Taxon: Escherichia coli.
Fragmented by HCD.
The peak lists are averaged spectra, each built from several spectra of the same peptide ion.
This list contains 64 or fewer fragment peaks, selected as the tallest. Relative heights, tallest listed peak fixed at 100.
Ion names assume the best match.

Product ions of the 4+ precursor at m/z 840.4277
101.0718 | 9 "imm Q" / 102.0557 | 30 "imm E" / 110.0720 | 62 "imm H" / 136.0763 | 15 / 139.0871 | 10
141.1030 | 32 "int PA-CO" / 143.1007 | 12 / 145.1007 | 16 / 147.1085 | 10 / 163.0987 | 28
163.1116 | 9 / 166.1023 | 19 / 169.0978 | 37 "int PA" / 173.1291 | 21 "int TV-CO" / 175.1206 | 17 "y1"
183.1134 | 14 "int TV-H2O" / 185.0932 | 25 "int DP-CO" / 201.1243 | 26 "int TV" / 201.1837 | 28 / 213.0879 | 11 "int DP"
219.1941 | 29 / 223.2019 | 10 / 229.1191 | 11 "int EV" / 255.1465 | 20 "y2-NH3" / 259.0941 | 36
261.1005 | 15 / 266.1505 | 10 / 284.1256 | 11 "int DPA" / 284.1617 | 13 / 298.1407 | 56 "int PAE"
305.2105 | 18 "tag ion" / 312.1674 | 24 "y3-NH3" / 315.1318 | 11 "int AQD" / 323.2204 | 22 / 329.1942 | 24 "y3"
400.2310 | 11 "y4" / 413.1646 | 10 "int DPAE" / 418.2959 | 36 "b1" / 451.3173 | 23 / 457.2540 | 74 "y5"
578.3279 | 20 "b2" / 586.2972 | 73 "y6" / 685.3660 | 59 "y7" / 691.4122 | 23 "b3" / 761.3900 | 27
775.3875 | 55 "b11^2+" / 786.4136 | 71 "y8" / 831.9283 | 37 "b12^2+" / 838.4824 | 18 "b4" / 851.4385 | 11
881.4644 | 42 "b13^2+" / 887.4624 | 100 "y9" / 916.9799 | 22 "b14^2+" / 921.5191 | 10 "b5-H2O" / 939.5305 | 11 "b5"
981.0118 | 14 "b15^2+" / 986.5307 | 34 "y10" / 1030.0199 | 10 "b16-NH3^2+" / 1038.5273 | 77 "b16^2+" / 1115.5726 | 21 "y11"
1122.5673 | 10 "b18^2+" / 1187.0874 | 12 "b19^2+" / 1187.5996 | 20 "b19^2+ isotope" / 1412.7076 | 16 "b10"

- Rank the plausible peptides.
  [+304.2054]-IC[+57.0215]LFTVSDDGHLVAQDPAEVTTVEGAGPR, 99%

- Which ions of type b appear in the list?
  b1, b2, b3, b4, b5, b10, b11, b12, b13, b14, b15, b16, b18 and b19.

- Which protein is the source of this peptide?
  6-phosphogluconolactonase (pgl, P52697), residues 151 to 179.

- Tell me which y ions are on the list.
  y1, y3, y4, y5, y6, y7, y8, y9, y10 and y11.

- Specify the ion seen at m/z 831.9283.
  The ion observed at m/z 831.9283 is b12^2+. It represents the first 12 residues (ICLFTVSDDGHL), charge 2+.